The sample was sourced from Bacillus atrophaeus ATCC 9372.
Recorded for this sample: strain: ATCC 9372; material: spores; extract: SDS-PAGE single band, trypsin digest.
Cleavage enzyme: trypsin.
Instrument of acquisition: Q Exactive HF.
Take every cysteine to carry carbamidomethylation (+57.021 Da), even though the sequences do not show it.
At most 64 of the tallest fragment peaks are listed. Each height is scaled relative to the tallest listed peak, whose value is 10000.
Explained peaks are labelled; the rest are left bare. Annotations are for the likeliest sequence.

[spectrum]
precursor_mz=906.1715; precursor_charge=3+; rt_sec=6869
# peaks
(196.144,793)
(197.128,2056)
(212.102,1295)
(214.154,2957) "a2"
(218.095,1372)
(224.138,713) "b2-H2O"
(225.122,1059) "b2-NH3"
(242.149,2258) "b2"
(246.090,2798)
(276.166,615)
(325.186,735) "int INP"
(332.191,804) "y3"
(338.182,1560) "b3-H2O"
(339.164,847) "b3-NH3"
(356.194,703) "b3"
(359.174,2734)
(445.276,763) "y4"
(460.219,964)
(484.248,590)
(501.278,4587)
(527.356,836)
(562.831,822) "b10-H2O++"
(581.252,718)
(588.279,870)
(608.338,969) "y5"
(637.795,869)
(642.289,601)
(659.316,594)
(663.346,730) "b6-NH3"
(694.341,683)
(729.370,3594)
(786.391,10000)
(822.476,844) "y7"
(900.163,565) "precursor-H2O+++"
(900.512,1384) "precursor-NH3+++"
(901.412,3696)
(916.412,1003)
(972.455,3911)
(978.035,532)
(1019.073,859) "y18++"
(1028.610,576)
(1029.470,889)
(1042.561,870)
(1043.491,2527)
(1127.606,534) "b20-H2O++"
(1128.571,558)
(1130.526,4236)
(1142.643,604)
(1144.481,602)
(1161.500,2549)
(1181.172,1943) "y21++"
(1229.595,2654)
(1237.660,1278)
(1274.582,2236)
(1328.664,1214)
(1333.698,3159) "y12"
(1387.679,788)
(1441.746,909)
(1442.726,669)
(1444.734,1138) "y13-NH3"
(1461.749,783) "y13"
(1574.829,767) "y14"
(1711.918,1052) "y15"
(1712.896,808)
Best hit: QINPNLLVIHIQPDEGITLYLNAK (confidence 0.90)
Elemental formula: C124H202N32O36 | Calculated mass: 2715.4960 Da | Cleavages seen: 11 of 23 | Protein match: Glucose-6-phosphate 1-dehydrogenase (zwf, A0ABN3ZDJ3) | Location: 369-392 | Taxon: Bacillus atrophaeus | Precursor neutral mass: 2715.493 Da